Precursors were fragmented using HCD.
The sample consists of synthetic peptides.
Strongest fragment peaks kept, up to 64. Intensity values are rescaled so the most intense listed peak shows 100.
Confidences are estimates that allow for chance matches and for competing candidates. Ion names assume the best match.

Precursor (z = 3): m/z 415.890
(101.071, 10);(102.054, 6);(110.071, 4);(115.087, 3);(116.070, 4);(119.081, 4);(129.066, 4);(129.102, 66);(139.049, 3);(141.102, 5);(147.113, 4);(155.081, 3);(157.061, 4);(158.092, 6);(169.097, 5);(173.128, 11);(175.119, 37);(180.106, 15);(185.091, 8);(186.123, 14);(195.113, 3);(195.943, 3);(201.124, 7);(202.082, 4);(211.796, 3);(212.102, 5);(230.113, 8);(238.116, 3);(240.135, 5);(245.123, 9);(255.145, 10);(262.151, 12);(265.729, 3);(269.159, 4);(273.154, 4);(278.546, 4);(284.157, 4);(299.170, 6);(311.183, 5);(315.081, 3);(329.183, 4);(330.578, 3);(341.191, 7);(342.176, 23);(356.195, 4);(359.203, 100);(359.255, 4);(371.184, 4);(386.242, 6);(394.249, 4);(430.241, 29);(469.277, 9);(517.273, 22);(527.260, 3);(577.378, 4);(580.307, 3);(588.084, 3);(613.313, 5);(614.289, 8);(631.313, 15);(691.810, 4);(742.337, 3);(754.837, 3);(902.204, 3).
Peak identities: 359.203 y_3; 175.119 y_1; 430.241 y_4; 342.176 y_3-NH3; 517.273 y_5; 631.313 y_6; 180.106 y_3^2; 186.123 b_2; 262.151 y_2; 173.128 int SL-CO; 255.145 b_3-H2O; 101.071 imm Q; 245.123 y_2-NH3; 469.277 b_5-H2O; 614.289 y_6-NH3; 230.113 int TQ; 185.091 int PS; 201.124 int SL; 341.191 y_3-H2O; 386.242 b_4; 158.092 y_1-NH3; 299.170 b_6-H2O^2; 169.097 b_2-NH3; 212.102 int TQ-H2O; 202.082 int NS; 273.154 b_3; 356.195 b_7-H2O^2; 371.184 y_7-H2O^2
Sequence: GKSLTQNSAPSR [0.99]
Mods: none
Molecular formula: C50H88N18O19
Bonds covered: 9 of 11
Observed mass: 1244.648 Da
Order not shown by the fragments: G1-K2, T5-Q6